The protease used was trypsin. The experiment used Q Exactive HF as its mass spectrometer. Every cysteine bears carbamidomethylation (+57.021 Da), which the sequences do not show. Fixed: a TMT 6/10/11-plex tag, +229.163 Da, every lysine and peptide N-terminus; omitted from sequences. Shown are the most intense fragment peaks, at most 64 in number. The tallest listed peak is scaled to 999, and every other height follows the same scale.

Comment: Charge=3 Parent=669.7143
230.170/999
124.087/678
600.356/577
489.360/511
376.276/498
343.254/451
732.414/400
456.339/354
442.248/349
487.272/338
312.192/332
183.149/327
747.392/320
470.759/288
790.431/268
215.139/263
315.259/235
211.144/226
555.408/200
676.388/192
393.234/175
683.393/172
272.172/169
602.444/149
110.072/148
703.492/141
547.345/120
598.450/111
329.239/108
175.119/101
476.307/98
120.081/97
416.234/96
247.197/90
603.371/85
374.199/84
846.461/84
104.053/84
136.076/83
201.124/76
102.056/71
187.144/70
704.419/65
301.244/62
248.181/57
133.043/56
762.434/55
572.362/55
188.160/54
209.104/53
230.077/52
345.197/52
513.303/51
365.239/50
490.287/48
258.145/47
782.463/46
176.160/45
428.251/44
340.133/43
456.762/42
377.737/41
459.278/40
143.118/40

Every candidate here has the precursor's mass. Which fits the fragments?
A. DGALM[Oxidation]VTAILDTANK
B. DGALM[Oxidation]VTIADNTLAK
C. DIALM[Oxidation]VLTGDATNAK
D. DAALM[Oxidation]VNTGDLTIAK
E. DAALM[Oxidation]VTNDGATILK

Option E: DAALM[Oxidation]VTNDGATILK. Matched b and y ions stand at 2 for A, 2 for B, 2 for C, 7 for D and 10 for E.

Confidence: 0.99
Annotated peaks:
376.276  y1
489.360  y2
602.444  y3
703.492  y4
345.197  b1
416.234  b2
487.272  b3
600.356  b4
747.392  b5
846.461  b6
683.393  b5-CH4SO
782.463  b6-CH4SO
459.278  a3
572.362  a4
104.053  imm(M)
230.170  whole tag